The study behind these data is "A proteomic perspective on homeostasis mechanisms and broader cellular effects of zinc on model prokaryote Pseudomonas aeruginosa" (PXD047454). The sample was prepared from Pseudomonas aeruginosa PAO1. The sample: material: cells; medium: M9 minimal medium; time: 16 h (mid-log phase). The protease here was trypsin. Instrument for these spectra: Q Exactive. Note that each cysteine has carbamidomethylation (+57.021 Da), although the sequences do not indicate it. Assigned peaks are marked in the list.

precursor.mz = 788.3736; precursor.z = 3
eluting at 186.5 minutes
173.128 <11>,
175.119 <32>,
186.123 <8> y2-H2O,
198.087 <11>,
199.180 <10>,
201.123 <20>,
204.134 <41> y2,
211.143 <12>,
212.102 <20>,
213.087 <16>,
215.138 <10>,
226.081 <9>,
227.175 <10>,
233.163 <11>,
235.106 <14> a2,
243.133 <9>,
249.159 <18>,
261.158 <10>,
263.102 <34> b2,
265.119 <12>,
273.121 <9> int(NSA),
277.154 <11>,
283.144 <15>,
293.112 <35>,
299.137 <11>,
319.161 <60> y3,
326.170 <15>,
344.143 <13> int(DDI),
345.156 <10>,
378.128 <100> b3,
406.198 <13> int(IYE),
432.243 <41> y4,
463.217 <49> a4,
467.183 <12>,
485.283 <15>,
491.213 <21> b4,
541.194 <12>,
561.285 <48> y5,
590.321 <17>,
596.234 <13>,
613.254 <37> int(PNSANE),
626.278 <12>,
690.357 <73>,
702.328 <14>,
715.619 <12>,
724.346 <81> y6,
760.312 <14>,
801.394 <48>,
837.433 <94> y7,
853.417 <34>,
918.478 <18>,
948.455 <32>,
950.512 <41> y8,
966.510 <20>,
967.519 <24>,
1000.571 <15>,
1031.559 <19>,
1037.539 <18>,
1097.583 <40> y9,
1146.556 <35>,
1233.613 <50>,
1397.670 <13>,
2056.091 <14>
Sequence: FDDIYPNSANEFIIYEIDGK (confidence 0.99)
PTMs: none | Molecular formula: C109H155N23O36 | Precursor error: -0.7 ppm | Matched intensity: 47% | Bond coverage: 11 of 19 | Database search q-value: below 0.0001 | Protein match: WG repeat-containing protein (PA3716, Q9HXS5) | Residues: 145-164 | Residues whose order the peaks leave open: F1-D2, Y5-E11, G19-K20
Apparently also in the isolation window: DRDIAMVFQSYALYPTMSVR, 3+, precursor 788.39. Ions: 175.12 -> y1 | 690.36 -> y6 | 801.39 -> b7 | 853.42 -> y7 | 948.46 -> b8 | 966.51 -> y8 | 1037.54 -> y9